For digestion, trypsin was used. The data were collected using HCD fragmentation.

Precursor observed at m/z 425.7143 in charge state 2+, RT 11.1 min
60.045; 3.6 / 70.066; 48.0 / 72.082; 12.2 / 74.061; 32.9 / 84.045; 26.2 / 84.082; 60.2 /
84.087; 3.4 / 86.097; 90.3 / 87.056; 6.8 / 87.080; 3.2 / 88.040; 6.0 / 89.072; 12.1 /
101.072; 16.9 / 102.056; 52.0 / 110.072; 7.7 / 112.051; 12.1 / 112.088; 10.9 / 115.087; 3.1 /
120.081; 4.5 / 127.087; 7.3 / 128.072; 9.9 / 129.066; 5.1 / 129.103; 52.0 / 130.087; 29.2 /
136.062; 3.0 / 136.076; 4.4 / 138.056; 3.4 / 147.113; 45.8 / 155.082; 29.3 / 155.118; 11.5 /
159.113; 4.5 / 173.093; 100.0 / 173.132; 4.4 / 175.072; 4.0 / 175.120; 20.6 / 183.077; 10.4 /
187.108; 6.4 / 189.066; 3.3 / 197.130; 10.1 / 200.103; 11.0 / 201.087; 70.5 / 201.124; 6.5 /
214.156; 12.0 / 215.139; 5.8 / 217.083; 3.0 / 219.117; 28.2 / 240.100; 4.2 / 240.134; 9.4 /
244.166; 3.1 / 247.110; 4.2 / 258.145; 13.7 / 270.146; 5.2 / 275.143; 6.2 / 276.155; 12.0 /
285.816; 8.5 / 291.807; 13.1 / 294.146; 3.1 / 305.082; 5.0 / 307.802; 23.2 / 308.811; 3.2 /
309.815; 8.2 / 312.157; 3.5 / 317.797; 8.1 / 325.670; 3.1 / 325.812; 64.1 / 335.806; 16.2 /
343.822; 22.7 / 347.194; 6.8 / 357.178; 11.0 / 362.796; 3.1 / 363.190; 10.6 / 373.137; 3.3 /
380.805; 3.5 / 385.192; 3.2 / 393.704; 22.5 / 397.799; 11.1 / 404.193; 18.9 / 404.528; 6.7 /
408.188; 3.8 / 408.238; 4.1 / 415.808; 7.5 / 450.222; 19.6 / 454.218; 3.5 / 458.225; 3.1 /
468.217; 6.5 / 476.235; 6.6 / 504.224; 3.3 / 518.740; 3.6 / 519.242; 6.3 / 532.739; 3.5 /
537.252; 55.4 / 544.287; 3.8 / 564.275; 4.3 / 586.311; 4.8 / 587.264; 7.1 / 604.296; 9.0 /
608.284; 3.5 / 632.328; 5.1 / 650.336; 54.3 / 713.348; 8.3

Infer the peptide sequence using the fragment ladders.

In neutral form, the 2+ precursor at m/z 425.7143 has a mass of 849.414 Da.

y ladder, read from the C-terminal end, beginning with water plus a proton (19.018):
y1 147.113: +128.095 = K
y2 276.155: +129.042 = E
y3 363.190: +87.035 = S
y4 450.222: +87.032 = S
y5 537.252: +87.030 = S
y6 650.336: +113.084 = L/I
From the last y ion to the whole peptide (MH+): 200.09 = a mass that would fit A + E

The steps fix [gap 200.09]LSSSEK, where a mass stands for residues that they leave open. L = Leu or Ile.

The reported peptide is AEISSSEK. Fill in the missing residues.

200.09 = AE (calculated 200.080)
The whole peptide comes to 849.408 Da, against 849.414 measured.

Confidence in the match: 90%
Peak labels:
173.09	a2
86.10	imm(L/I)
201.09	b2
84.08	imm(K-NH3)
537.25	y5
650.34	y6
129.10	y1-H2O
102.06	imm(E)
147.11	y1
130.09	y1-NH3
84.05	imm(E-H2O)
450.22	y4
258.15	y2-H2O
276.16	y2
363.19	y3
183.08	b2-H2O
519.24	y5-H2O
632.33	y6-H2O
60.05	imm(S)
325.67	y6 2+